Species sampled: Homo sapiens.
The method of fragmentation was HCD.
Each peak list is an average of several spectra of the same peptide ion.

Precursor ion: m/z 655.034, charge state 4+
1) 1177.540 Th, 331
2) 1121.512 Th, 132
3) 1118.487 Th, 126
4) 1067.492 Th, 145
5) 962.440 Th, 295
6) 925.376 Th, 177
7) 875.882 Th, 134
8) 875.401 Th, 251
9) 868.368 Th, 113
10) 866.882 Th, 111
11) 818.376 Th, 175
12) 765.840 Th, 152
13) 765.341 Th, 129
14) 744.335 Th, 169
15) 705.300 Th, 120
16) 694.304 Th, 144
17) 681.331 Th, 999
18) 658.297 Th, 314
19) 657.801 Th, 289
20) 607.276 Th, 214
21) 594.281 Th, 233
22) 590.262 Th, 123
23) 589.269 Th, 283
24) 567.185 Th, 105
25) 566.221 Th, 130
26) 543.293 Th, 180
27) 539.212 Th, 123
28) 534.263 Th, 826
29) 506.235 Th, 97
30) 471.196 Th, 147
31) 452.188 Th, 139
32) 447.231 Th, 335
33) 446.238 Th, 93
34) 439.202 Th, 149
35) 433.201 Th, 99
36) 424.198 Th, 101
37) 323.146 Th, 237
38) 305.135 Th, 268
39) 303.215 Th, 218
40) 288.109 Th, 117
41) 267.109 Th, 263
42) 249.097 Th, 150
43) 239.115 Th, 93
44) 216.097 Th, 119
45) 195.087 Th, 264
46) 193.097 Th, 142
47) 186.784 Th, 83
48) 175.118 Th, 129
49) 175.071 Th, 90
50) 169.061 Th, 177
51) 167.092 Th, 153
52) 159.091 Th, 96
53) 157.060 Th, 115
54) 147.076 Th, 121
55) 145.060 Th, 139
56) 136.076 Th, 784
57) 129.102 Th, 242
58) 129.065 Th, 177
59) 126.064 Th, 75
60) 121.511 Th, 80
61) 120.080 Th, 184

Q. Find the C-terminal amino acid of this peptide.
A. Arginine, i.e. R.

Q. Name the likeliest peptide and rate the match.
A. GQHESGSGQGYSQHGSASGHFSSQGR, probability 99%

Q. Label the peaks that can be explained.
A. 120.080 immonium F, 136.076 immonium Y, 145.060 internal-SG, 147.076 internal-SS-28, 157.060 internal-SS-18, 167.092 internal-HG-28, 169.061 b2-17, 175.071 internal-SS, 175.118 y1, 195.087 internal-HG, 216.097 internal-SQ, 239.115 internal-HE-28, 249.097 internal-HE-18, 267.109 internal-HE, 305.135 b3-18, 323.146 b3, 424.198 a4, 447.231 y4, 452.188 b4, 534.263 y5, 539.212 b5, 589.269 y12^2+, 657.801 y13^2+, 658.297 y13^2+ M+1, 681.331 y6, 765.341 y15^2+, 765.840 y15^2+ M+1, 818.376 y7, 866.882 y17-17^2+, 868.368 b9, 875.401 y8, 925.376 b10, 962.440 y9, 1177.540 y12

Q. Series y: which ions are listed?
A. y1, y4, y5, y6, y7, y8, y9, y12, y13 and y15.

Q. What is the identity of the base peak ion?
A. You are looking at y6 at m/z 681.331, which corresponds to the last 6 residues (FSSQGR), charge 1+.